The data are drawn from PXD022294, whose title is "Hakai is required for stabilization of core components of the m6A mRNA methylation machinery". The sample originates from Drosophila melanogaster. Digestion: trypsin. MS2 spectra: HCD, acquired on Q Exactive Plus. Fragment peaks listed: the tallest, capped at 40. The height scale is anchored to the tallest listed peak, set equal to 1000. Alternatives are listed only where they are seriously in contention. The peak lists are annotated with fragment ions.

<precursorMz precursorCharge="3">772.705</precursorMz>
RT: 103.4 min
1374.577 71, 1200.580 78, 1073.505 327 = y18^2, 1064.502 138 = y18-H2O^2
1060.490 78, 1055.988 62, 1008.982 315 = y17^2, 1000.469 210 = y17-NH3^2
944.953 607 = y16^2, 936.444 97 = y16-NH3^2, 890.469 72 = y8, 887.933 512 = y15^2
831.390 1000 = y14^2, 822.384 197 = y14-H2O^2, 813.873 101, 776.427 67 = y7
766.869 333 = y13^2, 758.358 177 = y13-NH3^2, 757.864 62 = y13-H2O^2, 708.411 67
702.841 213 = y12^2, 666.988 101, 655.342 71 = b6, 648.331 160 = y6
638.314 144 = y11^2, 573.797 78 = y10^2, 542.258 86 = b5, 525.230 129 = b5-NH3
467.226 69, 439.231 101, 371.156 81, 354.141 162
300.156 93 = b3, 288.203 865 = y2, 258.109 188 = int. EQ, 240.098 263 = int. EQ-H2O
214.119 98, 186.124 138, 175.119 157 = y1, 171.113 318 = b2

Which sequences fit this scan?
GIEQNIEQEEQQNKSSADLR
Est. probability: 99%
Close rivals: none